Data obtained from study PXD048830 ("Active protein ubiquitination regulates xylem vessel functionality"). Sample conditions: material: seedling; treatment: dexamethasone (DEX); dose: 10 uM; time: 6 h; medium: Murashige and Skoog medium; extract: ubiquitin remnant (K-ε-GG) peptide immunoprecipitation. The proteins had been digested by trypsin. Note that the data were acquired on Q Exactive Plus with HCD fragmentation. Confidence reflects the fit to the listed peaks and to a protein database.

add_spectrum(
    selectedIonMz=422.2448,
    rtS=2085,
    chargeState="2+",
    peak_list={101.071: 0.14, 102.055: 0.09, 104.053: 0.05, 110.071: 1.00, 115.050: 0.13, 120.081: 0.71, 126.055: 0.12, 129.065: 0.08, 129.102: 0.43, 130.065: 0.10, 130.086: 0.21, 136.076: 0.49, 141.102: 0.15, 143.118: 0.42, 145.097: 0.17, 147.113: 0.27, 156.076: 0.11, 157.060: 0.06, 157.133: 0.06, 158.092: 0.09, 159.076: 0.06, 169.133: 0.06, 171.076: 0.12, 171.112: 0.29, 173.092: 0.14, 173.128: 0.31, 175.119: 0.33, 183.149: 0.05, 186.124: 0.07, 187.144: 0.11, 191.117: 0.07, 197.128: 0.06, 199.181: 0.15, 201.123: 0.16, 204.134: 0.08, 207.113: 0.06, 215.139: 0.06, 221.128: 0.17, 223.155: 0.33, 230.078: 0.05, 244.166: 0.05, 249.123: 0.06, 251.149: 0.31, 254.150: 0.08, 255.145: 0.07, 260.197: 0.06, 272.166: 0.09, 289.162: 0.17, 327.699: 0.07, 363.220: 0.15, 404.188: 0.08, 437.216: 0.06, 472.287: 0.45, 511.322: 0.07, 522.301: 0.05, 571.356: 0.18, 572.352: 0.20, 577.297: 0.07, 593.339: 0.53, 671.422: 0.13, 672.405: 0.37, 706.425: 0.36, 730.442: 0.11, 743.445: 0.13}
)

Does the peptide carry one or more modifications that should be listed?
No, there is none to report.

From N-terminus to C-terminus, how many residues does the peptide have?
It has 7 residues.

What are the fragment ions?
110.071 H immonium, 120.081 F immonium, 158.092 y1-NH3, 175.119 y1, 223.155 a2, 251.149 b2, 522.301 y4, 593.339 y5, 706.425 y6

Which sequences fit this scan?
HLAFSIR (prob. 95%)

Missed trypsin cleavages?
No missed sites.

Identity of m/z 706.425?
m/z 706.425 corresponds to y6, i.e. the last 6 residues (LAFSIR), charge 1+.